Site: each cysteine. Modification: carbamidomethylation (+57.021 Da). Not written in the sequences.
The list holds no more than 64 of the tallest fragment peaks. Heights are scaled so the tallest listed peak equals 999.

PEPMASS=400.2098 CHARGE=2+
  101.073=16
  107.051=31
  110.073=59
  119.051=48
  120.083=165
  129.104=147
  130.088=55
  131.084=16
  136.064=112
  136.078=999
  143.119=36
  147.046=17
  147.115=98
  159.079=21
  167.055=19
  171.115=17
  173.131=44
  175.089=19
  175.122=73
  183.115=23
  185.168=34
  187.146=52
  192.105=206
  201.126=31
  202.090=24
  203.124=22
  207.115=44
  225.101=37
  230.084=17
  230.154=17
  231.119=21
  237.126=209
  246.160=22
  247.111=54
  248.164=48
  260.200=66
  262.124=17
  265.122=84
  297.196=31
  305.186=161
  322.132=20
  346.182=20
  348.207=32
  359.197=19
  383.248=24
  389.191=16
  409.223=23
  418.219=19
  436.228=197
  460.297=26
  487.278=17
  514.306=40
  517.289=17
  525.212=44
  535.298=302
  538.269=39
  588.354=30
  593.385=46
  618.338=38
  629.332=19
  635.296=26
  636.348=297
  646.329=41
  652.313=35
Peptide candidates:
1) YTVMGTK - 99%
PTMs: none
Formula: C35H58N8O11S
Mass error: +13.1 ppm
Share of listed intensity explained: 65%
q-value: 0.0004
Protein's organism: Carnobacterium maltaromaticum
Observed mass: 798.405 Da
Order taken from the database: none
Interpreted peaks: 129.104 y1-H2O+, 130.088 y1-NH3+, 131.084 int(GT-CO), 136.078 imm(Y), 147.115 y1+, 159.079 int(GT), 173.131 int(TV-CO), 183.115 int(TV-H2O), 201.126 int(TV), 203.124 int(VM-CO), 230.154 y2-H2O+, 231.119 int(VM), 237.126 a2+, 247.111 b2-H2O+, 248.164 y2+, 265.122 b2+, 305.186 y3+, 346.182 b3-H2O+, 389.191 int(TVMG), 418.219 y4-H2O+, 436.228 y4+, 517.289 y5-H2O+, 535.298 y5+, 618.338 y6-H2O+, 635.296 b6-H2O+, 636.348 y6+

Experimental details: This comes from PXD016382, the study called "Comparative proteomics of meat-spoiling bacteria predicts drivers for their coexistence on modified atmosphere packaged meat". Digestion was done with trypsin. Fragment spectra were generated by HCD and measured on Q Exactive HF-X.